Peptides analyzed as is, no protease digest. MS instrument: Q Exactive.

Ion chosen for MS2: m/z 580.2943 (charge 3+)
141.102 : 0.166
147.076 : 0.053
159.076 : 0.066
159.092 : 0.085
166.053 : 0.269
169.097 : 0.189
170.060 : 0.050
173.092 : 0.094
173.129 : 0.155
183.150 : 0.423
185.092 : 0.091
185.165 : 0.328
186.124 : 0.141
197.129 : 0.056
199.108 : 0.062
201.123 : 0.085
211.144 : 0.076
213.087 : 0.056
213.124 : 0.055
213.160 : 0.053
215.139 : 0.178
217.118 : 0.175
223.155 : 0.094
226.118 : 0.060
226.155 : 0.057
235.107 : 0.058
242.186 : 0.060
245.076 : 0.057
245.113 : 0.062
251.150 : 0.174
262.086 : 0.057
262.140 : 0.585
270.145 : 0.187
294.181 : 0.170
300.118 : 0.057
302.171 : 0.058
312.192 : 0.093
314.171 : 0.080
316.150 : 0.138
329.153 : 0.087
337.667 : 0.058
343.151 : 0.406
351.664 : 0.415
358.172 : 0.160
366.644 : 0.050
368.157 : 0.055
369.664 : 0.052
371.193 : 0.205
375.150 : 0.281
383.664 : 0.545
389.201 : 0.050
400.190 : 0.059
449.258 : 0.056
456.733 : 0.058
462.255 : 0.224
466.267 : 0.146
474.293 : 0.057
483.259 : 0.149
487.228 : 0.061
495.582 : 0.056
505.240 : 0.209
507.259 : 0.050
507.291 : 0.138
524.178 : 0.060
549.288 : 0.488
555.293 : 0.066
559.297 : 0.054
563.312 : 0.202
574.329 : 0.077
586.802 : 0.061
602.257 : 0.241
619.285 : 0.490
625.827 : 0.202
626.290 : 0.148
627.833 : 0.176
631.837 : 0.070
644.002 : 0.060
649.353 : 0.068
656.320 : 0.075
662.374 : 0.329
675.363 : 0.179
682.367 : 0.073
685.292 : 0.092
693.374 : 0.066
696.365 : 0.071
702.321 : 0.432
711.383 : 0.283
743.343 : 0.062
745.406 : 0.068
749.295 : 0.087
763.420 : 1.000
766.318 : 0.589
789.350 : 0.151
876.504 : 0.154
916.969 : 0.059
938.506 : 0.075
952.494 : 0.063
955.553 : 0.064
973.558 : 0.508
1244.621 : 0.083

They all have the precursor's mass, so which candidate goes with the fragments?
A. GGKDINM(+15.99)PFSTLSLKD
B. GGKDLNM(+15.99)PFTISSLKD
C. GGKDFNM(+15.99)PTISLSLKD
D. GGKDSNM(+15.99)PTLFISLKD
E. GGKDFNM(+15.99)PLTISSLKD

GGKDFNM(+15.99)PLTISSLKD, option E.

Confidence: 99%
Fragment assignments: 763.420 -> y7; 766.318 -> b7; 262.140 -> y2; 383.664 -> b7^2+; 973.558 -> y9; 619.285 -> b6; 549.288 -> y5; 702.321 -> b7-CH4SO; 183.150 -> internal PL-CO; 662.374 -> y6; 375.150 -> b7-NH3^2+; 602.257 -> b6-NH3; 462.255 -> y4; 505.240 -> b5; 215.139 -> internal LT; 294.181 -> internal PLT-H2O; 358.172 -> b4; 173.129 -> internal IS-CO; 876.504 -> y8; 186.124 -> internal GK; 312.192 -> internal PLT; 749.295 -> b7-NH3; 201.123 -> internal IS; 211.144 -> internal PL; 745.406 -> y7-H2O; 955.553 -> y9-H2O; 245.113 -> y2-NH3; 487.228 -> b5-H2O; 242.186 -> internal LK; 524.178 -> internal DFNM(+15.99); 226.118 -> b3-NH3; 302.171 -> internal TIS; 262.086 -> internal NM(+15.99); 197.129 -> internal LT-H2O; 389.201 -> internal TISS